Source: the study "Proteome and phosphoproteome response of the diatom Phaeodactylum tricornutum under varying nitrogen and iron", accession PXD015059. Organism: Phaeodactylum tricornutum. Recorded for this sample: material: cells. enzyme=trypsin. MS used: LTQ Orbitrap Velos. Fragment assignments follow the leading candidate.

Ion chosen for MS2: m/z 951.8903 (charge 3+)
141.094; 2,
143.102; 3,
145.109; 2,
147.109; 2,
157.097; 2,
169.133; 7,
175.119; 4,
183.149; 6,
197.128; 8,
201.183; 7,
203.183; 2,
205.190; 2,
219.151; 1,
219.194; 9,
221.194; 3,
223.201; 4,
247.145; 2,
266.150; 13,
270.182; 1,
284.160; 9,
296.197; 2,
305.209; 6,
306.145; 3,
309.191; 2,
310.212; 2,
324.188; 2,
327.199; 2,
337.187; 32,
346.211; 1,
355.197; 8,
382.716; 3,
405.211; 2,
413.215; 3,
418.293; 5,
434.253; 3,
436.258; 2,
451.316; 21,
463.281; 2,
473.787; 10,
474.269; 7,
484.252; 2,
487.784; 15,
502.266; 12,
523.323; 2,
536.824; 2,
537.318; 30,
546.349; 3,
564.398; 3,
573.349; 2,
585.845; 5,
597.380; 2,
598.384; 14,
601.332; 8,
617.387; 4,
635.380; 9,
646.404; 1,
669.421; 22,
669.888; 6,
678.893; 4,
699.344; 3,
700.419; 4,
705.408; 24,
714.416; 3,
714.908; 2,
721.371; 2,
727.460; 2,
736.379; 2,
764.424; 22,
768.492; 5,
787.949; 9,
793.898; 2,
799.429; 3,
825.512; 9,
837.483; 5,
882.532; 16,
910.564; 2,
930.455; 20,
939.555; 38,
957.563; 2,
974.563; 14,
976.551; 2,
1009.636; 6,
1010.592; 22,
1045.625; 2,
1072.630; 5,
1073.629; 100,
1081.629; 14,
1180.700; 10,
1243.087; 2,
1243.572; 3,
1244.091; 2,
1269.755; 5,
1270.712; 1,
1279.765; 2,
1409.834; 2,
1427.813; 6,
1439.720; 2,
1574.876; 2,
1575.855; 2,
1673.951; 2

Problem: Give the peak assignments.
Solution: {"y1": 451.316, "y2": 598.384, "y3": 669.421, "y4": 768.492, "y5": 825.512, "y6": 882.532, "y7": 939.555, "y8": 1010.592, "y9": 1081.629, "y10": 1180.700, "y11": 1279.765, "y19++": 1045.625, "b1": 418.293, "b2": 546.349, "b3": 617.387, "b4": 764.424, "b6": 974.563, "b7": 1073.629, "b9": 1269.755, "b11": 1427.813, "b12": 1574.876, "b13": 1673.951, "y12-NH3++": 705.408, "b6-CH4SO": 910.564, "b7-CH4SO": 1009.636, "int(GV)": 157.097, "int(VP-CO)": 169.133, "int(VP)": 197.128, "int(FV)": 247.145, "int(PVS-H2O)": 266.150, "int(VVA)": 270.182, "int(PVS)": 284.160, "int(VPV)": 296.197, "int(SAF)": 306.145, "int(PIV)": 310.212, "int(FVV)": 346.211, "int(PVSA)": 355.197, "int(VSAF)": 405.211, "int(PVSAF)": 502.266, "int(PVSAFV)": 601.332, "cleaved tag": 305.209}

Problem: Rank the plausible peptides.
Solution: (itraq8)-IQAM(ox)PIVPVSAFVVAAGGGVAFK(itraq8) (prob. 99%)

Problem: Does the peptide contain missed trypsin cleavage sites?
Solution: No site was missed.

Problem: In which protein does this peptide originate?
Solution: Uncharacterized protein (PHATRDRAFT_46281, B7G0P6), residues 514 to 536.